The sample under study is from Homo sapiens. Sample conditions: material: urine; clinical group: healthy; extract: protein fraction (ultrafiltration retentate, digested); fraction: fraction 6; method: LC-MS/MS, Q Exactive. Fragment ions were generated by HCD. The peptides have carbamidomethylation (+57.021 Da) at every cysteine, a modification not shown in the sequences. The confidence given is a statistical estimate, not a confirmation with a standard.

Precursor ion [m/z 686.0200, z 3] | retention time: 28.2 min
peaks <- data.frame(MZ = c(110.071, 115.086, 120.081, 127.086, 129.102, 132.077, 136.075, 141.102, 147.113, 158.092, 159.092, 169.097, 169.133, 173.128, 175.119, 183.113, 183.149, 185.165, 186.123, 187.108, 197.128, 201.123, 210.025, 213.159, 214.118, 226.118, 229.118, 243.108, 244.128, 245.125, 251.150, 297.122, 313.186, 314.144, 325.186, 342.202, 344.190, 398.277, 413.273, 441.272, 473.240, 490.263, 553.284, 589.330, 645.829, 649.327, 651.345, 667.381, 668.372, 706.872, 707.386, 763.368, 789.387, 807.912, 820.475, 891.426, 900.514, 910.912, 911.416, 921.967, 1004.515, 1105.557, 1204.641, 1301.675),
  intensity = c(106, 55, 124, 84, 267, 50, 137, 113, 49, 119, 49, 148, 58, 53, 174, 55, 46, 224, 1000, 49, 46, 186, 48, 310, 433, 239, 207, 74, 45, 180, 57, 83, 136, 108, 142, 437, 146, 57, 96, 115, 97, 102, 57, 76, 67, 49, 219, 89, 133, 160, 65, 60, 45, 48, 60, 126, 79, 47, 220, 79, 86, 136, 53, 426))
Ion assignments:
y1: 175.119
y4: 649.327
y5: 763.368
y6: 891.426
y7: 1004.515
y8: 1105.557
y8++: 553.284
y9: 1204.641
y10: 1301.675
y10++: 651.345
y13++: 807.912
y15++: 921.967
b2: 214.118
b3: 313.186
y1-NH3: 158.092
y11-NH3++: 706.872
a2: 186.123
int(ANQ): 314.144
int(QPV): 325.186
imm W: 159.092
Best hit: NVVEANQPVTIQNWCKR
Confidence: 0.99
Mods: only the fixed ones; Elemental formula: C88H142N28O27S; Intensity explained: 42%; Cleavages seen: 11 of 16; From protein: Amyloid-beta precursor protein (APP, P05067); Species: Homo sapiens; Observed mass: 2055.038 Da; Residues the ladder does not order: N1-V2, A5-Q7, W14-K16